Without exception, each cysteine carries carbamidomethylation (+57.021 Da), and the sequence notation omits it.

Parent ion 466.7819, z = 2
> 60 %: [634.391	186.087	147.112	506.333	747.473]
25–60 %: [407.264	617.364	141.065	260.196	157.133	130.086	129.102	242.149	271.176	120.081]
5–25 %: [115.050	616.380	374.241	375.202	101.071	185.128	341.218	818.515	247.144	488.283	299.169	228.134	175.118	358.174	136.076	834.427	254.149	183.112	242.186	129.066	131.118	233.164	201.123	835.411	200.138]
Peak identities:
| m/z | ion |
|---|---|
| 147.11 | y1 |
| 260.20 | y2 |
| 407.26 | y3 |
| 506.33 | y4 |
| 634.39 | y5 |
| 747.47 | y6 |
| 374.24 | y6^2 |
| 818.52 | y7 |
| 115.05 | b2 |
| 186.09 | b3 |
| 299.17 | b4 |
| 129.10 | y1-18 |
| 130.09 | y1-17 |
| 242.19 | y2-18 |
| 617.36 | y5-17 |
| 271.18 | a4 |
| 129.07 | int. GA |
| 157.13 | int. AL-28 |
| 185.13 | int. AL |
| 200.14 | int. QV-28 |
| 228.13 | int. QV |
| 242.15 | int. LQ |
| 247.14 | int. VF |
| 341.22 | int. LQV |
| 375.20 | int. QVF |
| 488.28 | int. LQVF |
| 101.07 | Imm-Q |
| 120.08 | Imm-F |
Assignment: GGALQVFLK (prob. 0.99)
Error: +0.2 ppm; Bonds covered: 7 of 8; Organism: Marchantia polymorpha; Precursor neutral mass: 931.549 Da

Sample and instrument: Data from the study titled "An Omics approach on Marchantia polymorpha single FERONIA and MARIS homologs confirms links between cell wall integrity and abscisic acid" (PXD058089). Sampled organism(s): Marchantia polymorpha. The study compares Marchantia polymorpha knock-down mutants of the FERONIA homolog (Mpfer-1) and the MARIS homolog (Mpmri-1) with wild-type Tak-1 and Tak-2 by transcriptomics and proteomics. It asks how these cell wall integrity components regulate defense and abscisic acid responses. Sample conditions: run type: fraction series; material: thallus with rhizoids; pooled conditions: Tak-1, Tak-2, Mpfer-1, Mpmri-1; extract: strong cation exchange fractionation; fraction: SCX fraction 8. Digested with trypsin. Spectra were recorded on Q Exactive Plus using HCD fragmentation.